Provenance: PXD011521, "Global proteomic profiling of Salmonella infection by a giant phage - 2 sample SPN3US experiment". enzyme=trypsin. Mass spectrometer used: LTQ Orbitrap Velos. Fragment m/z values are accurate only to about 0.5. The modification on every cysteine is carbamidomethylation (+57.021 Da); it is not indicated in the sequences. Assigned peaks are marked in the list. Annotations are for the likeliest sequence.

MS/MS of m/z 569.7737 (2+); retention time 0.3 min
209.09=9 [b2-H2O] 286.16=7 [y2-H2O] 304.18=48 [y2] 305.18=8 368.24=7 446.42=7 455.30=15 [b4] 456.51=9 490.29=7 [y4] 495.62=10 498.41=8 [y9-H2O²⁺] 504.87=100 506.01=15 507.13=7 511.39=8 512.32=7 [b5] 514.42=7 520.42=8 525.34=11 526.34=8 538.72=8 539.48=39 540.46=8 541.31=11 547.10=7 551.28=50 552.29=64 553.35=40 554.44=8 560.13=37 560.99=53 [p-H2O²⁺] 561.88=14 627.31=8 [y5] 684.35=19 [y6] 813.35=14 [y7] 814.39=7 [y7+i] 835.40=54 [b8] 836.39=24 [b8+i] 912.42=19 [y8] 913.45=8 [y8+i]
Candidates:
#1 [+26.0157]-VTVEGHADER (85%)
Modified residues: an acetaldehyde adduct on the N-terminus | Error: -7.5 ppm | Matched intensity: 38% | Precursor neutral mass: 1137.533 Da